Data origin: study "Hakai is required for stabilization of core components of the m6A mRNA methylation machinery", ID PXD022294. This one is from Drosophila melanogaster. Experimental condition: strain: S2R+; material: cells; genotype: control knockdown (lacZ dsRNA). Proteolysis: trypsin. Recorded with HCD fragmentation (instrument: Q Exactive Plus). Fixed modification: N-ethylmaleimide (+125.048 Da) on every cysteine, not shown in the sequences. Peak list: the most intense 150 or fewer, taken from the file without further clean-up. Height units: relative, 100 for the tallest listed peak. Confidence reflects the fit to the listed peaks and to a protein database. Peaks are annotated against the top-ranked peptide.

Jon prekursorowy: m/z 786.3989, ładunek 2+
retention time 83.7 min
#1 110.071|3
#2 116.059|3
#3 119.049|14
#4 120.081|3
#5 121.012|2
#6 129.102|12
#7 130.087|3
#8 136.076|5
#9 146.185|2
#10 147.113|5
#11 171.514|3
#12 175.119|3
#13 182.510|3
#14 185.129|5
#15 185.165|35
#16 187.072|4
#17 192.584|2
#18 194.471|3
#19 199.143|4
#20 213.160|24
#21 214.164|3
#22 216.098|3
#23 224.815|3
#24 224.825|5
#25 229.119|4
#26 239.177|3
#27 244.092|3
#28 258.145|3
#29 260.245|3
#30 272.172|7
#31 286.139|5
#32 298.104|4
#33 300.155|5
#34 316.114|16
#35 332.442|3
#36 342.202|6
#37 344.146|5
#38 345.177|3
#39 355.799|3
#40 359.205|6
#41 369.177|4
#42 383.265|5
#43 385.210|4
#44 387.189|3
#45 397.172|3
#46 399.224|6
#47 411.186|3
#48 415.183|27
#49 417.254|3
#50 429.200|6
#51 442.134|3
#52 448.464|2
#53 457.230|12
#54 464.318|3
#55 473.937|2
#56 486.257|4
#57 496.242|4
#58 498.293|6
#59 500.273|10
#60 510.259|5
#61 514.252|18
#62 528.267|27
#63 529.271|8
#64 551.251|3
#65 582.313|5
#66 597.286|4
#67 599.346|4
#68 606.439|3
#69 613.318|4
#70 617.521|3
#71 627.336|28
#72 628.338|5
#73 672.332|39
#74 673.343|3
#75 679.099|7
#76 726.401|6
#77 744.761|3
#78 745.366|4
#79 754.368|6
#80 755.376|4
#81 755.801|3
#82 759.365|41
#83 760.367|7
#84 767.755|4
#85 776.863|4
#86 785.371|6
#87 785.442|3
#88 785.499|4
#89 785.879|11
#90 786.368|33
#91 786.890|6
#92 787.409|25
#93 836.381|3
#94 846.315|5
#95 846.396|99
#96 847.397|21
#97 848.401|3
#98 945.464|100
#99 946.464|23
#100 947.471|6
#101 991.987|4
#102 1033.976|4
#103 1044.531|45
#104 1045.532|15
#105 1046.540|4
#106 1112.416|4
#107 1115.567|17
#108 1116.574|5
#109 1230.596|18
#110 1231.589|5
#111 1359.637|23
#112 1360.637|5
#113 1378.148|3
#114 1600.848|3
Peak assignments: y1+ 175.119, a2+ 185.165, internal-DA 187.072, internal-VV 199.143, b2+ 213.160, b2+ 13C 214.164, internal-VE 229.119, y2+ 272.172, internal-DAV 286.139, internal-EDA-H2O 298.104, internal-EDA 316.114, b3+ 342.202, internal-VED 344.146, y3+ 359.205, internal-DAVV 385.210, internal-VEDA 415.183, b4+ 457.230, a5+ 500.273, b5-H2O+ 510.259, y10-NH3++ 514.252, b5+ 528.267, b5+ 13C 529.271, b6+ 627.336, b6+ 13C 628.338, y6+ 672.332, b7+ 726.401, y7+ 759.365, y7+ 13C 760.367, y8+ 846.396, y8+ 13C 847.397, y8+ 13C2 848.401, y9+ 945.464, y9+ 13C 946.464, y9+ 13C2 947.471, y10+ 1044.531, y10+ 13C 1045.532, y10+ 13C2 1046.540, y11+ 1115.567, y11+ 13C 1116.574, y12+ 1230.596, y12+ 13C 1231.589, y13+ 1359.637, y13+ 13C 1360.637
Best hit: IVEDAVVSSPSESPR
Confidence: near certain
Formula: C66H110N18O26
Monoisotopic mass: 1570.7839 Da
Precursor error: -0.4 ppm
Intensity explained: 69%
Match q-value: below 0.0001
From protein: Muscle-specific protein 300 kDa (Msp300, M9MRD1)
Protein positions: 9471-9485
Neutral mass: 1570.783 Da